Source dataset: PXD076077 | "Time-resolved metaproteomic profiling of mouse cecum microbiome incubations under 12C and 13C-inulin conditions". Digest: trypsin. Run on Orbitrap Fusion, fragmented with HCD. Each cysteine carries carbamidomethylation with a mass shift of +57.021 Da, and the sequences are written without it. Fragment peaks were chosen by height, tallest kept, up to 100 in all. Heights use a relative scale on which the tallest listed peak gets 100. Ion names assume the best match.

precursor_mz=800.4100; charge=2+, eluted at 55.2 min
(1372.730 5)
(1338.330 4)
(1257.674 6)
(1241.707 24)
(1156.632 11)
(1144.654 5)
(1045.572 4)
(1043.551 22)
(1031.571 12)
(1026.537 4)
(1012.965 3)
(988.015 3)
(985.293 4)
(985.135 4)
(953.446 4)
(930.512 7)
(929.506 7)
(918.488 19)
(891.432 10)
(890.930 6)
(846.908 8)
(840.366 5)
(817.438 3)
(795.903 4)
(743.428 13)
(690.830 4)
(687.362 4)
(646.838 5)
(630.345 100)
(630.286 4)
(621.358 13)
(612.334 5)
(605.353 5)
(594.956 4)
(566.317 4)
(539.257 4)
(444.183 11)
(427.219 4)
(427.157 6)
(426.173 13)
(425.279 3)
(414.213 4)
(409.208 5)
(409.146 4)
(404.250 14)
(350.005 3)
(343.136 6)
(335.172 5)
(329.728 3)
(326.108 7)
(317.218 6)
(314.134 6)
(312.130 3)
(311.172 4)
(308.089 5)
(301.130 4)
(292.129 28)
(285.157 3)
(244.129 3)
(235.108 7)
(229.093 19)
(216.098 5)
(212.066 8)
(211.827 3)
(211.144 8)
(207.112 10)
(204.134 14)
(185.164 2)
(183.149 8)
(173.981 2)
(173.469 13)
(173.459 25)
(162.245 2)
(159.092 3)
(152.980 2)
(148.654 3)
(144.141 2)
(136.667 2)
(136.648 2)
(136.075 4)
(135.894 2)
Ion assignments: 159.092 [imm(W)]; 183.149 [internal IP-CO]; 204.134 [y2]; 211.144 [internal IP]; 212.066 [b2-NH3]; 216.098 [internal NT]; 229.093 [b2]; 301.130 [internal NW]; 314.134 [internal PES]; 317.218 [y3]; 326.108 [b3-NH3]; 343.136 [b3]; 404.250 [y4]; 414.213 [internal INW]; 426.173 [b4-H2O]; 427.157 [b4-NH3]; 427.219 [internal IPES]; 444.183 [b4]; 539.257 [b5-H2O]; 612.334 [y6-H2O]; 630.345 [y6]; 743.428 [y7]; 840.366 [b7-NH3]; 929.506 [y8]; 930.512 [y8+i]; 953.446 [b8-NH3]; 1043.551 [y9]; 1156.632 [y10]; 1257.674 [y11]
Interpretation: NNNTINWIPESIGK
Conf.: almost certain, 99%
Molecular formula: C70H110N20O23
Precursor mass error: +0.1 ppm
Explained intensity: 51%
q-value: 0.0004
Order not shown by the fragments: P9-E10, G13-K14